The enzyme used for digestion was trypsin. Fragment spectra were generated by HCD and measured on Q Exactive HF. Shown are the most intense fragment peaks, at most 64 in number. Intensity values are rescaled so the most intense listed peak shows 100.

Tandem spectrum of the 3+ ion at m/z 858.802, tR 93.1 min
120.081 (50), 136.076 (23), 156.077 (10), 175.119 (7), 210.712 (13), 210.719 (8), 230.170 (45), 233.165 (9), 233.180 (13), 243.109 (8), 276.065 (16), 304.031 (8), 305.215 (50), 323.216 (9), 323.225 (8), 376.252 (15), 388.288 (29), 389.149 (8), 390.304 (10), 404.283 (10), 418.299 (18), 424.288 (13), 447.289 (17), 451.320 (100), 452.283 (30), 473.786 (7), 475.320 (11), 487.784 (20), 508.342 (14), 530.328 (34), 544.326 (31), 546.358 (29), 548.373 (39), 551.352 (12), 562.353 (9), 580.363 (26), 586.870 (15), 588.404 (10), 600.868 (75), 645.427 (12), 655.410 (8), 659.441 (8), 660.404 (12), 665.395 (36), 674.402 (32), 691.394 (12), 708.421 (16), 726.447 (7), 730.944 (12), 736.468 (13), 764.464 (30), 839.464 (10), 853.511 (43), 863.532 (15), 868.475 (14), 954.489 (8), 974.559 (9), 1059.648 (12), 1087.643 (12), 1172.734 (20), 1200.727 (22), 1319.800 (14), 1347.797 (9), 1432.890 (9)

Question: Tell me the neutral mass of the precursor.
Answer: Mass (neutral) 2573.384 Da, computed as (m/z − 1.00728) × 3.

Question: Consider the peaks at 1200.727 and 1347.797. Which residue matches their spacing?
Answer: The separation is 147.070, consistent with phenylalanine (F) at residue mass 147.068.

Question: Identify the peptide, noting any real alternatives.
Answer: [TMTpro]-IRPESSILFLC[Carbamidomethyl]DMQEK[TMTpro] [firm]

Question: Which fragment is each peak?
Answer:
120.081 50 immonium F
136.076 23 n/a
156.077 10 n/a
175.119 7 n/a
210.712 13 n/a
210.719 8 n/a
230.170 45 n/a
233.165 9 n/a
233.180 13 n/a
243.109 8 n/a
276.065 16 int. C[Carbamidomethyl]D
304.031 8 n/a
305.215 50 intact tag
323.216 9 n/a
323.225 8 n/a
376.252 15 n/a
388.288 29 n/a
389.149 8 int. LC[Carbamidomethyl]D
390.304 10 a1
404.283 10 n/a
418.299 18 b1
424.288 13 n/a
447.289 17 n/a
451.320 100 y1
452.283 30 n/a
473.786 7 n/a
475.320 11 n/a
487.784 20 b6(2+)
508.342 14 n/a
530.328 34 n/a
544.326 31 b7(2+)
546.358 29 n/a
548.373 39 n/a
551.352 12 n/a
562.353 9 y2-H2O
580.363 26 y2
586.870 15 n/a
588.404 10 n/a
600.868 75 b8(2+)
645.427 12 n/a
655.410 8 n/a
659.441 8 n/a
660.404 12 n/a
665.395 36 b9-H2O(2+)
674.402 32 b9(2+)
691.394 12 y3-NH3
708.421 16 y3
726.447 7 n/a
730.944 12 b10(2+)
736.468 13 n/a
764.464 30 n/a
839.464 10 y4
853.511 43 n/a
863.532 15 n/a
868.475 14 b12(2+)
954.489 8 y5
974.559 9 b6
1059.648 12 a7
1087.643 12 b7
1172.734 20 a8
1200.727 22 b8
1319.800 14 a9
1347.797 9 b9
1432.890 9 n/a

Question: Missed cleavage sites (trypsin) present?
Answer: None were missed.

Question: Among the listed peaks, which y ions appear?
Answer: y1, y2, y3, y4 and y5.

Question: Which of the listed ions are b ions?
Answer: b1, b6, b7, b8, b9, b10 and b12.

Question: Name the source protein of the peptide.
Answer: Isochorismatase domain containing 2A (Isoc2a, A0A8I6GL72), residues 11 to 26.